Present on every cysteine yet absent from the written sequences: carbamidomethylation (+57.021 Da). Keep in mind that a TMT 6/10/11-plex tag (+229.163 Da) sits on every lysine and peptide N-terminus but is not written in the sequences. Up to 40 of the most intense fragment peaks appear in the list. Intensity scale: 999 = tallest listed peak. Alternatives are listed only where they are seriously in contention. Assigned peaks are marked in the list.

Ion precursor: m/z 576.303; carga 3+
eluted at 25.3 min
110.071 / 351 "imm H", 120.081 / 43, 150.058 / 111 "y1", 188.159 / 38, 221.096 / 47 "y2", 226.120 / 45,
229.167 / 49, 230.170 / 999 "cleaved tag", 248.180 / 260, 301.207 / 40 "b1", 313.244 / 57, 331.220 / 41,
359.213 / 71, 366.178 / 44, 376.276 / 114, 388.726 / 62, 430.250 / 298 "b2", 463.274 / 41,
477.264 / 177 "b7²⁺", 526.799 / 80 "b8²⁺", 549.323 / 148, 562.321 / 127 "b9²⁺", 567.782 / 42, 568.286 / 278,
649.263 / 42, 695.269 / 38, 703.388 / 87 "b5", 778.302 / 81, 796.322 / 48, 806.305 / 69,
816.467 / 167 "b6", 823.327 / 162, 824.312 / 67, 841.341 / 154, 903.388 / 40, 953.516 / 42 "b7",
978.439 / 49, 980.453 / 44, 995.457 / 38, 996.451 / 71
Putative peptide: AEATTLHVAPQGTAM, probability 0.99
Mods: only the fixed ones
Chemical formula: C71[13C]4H124N19[15N]O24S
Share of listed intensity explained: 53%
Protein: Complement component C8 gamma chain (C8G, P07360)
Location: 70-84
Observed mass: 1725.887 Da
Peptide ends: one end was not made by the enzyme

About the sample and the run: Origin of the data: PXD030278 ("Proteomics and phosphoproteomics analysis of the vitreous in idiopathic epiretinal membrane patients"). Derived from Homo sapiens. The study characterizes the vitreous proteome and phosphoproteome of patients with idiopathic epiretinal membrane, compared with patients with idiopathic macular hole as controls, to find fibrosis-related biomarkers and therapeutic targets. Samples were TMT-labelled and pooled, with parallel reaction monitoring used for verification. The sample: material: vitreous humor. Proteins were proteolysed with trypsin. These are HCD spectra acquired on Orbitrap Exploris 480.